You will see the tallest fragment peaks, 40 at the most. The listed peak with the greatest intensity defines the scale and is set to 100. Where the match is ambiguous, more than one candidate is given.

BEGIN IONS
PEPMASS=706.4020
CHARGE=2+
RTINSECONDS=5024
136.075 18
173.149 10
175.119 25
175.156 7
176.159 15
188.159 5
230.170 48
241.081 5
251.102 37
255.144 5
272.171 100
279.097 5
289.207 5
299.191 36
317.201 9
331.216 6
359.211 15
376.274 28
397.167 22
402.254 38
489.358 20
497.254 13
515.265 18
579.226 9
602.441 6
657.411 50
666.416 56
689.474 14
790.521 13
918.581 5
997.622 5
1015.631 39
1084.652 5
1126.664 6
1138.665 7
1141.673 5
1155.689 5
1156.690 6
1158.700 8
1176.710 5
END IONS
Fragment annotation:
- 230.170: intact tag
- 376.274: y1
- 397.167: b1
- 489.358: y2
- 602.441: y3
- 657.411: parent-H3PO4++
- 689.474: y4
- 790.521: y5
- 918.581: y6
- 997.622: y7-H2O
- 1015.631: y7
Top hit: (+229.16)-S(+79.97)PQTSILK(+229.16) (99%)
Modified residues: a TMT 6/10/11-plex tag on the N-terminus, phosphorylation on S1 and a TMT 6/10/11-plex tag on K8
Elemental formula: C54[13C]8H109N12[15N]2O20P
Calculated mass: 1410.7889 Da
Matched intensity: 34%
Cleavages seen: 7 of 7

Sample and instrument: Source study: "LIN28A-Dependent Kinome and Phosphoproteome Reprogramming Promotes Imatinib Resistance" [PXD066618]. Sample origin: Homo sapiens. Experimental condition: material: cells; medium: IMDM with GlutaMAX and 10% fetal bovine serum; extract: pSer/pThr phosphopeptides (Ti4+-IMAC). Digestion: trypsin. MS/MS on Q Exactive Plus, fragmentation by HCD.